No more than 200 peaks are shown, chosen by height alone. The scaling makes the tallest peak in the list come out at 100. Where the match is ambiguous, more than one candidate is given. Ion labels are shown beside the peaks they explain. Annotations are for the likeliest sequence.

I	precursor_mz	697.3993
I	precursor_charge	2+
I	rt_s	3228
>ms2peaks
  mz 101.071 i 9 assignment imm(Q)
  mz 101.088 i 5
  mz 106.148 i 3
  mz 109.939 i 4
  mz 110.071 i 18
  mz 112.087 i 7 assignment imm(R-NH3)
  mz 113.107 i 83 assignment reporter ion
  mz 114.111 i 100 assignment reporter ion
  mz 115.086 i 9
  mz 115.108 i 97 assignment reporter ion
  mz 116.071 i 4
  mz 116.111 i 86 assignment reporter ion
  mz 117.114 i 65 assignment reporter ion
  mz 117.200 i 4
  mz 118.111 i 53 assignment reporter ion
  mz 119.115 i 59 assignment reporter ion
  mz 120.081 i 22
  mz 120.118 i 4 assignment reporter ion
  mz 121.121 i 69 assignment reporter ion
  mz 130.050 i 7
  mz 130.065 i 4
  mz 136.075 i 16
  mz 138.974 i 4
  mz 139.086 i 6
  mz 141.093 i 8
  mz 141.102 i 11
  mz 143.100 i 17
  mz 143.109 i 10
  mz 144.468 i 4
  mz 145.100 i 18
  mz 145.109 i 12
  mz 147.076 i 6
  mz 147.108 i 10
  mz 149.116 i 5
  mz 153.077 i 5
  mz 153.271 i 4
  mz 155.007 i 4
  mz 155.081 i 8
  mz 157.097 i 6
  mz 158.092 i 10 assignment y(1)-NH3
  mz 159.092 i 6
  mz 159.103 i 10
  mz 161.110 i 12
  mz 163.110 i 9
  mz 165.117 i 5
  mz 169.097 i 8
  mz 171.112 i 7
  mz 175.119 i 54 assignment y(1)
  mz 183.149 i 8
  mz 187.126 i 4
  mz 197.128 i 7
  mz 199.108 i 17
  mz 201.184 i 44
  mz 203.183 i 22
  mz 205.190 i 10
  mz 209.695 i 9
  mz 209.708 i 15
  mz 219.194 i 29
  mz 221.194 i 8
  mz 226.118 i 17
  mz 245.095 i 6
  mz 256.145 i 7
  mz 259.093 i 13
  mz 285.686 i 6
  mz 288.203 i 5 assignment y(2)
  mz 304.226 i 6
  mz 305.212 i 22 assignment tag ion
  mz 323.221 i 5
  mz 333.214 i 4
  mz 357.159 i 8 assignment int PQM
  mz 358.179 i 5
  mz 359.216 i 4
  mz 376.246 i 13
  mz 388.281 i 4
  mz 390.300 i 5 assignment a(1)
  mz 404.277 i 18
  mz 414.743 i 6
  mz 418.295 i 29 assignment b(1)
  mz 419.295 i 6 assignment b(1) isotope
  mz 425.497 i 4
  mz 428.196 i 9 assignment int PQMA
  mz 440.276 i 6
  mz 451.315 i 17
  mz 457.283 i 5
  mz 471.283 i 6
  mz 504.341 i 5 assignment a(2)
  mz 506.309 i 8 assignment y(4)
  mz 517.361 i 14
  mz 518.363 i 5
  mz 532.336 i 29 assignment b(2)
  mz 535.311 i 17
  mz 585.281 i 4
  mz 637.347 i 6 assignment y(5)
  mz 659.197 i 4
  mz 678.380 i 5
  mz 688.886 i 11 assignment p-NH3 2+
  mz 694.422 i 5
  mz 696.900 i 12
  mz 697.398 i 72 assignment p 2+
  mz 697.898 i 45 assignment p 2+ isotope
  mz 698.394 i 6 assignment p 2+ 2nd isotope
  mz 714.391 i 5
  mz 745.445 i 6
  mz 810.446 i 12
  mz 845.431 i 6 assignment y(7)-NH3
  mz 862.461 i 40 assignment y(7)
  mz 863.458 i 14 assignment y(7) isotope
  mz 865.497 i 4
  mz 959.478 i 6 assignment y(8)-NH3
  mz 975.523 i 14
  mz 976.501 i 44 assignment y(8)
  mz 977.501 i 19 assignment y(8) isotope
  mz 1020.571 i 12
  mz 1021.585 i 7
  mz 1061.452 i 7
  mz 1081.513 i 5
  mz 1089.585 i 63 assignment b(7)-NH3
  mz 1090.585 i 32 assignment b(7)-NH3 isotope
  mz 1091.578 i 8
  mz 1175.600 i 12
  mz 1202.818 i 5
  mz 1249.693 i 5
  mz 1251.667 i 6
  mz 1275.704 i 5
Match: [iTRAQ8plex]-LNPQMAFIR
P(correct): 98%
Monoisotopic mass: 1392.7854 Da | Precursor mass error: -1.0 ppm | Share of listed intensity explained: 60% | Cleavages seen: 6 of 8 | Protein match: SCP2 domain-containing protein (LOC123128587, W5GWI9) | Observed mass: 1392.784 Da | Order not shown by the fragments: P3-Q4, A6-F7

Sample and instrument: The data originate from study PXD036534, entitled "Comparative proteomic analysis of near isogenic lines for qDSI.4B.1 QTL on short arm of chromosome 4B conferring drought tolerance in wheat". This one is from Triticum aestivum. Experimental condition: strain: near-isogenic line pair qDSI.4B.1-8; material: flag leaf; time: 7 days after anthesis; fraction: 8. Cleavage enzyme: trypsin. The spectra were recorded on Q Exactive HF.